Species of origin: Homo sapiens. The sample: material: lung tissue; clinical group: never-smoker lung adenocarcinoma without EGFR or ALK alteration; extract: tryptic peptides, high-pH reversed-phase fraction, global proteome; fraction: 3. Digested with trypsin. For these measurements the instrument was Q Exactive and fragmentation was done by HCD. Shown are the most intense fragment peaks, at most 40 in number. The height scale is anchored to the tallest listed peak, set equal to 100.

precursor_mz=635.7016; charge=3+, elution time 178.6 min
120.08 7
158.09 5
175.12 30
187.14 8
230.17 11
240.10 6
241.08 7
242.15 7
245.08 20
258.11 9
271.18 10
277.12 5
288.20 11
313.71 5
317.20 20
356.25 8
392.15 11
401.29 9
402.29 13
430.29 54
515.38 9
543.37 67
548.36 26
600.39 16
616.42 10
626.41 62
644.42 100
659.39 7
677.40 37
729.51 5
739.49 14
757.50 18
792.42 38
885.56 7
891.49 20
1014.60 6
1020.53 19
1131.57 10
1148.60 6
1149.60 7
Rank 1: [TMT6plex]-SLLTIQEVDEFLLR, 99%
Modified residues: a TMT 6/10/11-plex tag on the N-terminus
Formula: C84[13C]4H146N19[15N]O26
Calculated mass: 1904.0822 Da
Mass error: +0.4 ppm
Explained intensity: 94%
Bonds covered: 13 of 13
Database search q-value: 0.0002
Source protein: DNA ligase 3 (LIG3, P49916)
Position in protein: 370-383
Taxon: Homo sapiens
Precursor neutral mass: 1904.083 Da
Fragment ions: 175.12 y1, 288.20 y2, 401.29 y3, 548.36 y4, 677.40 y5, 792.42 y6, 891.49 y7, 1020.53 y8, 1148.60 y9, 317.20 b1, 430.29 b2, 543.37 b3, 644.42 b4, 757.50 b5, 885.56 b6, 1014.60 b7, 158.09 y1-NH3, 271.18 y2-NH3, 659.39 y5-H2O, 1131.57 y9-NH3, 626.41 b4-H2O, 739.49 b5-H2O, 402.29 a2, 515.38 a3, 616.42 a4, 729.51 a5, 240.10 internal-QE-H2O, 242.15 internal-IQ, 245.08 internal-DE, 258.11 internal-QE, 277.12 internal-EF, 392.15 internal-DEF, 120.08 imm(F), 230.17 cleaved tag, 1149.60 y9 isotope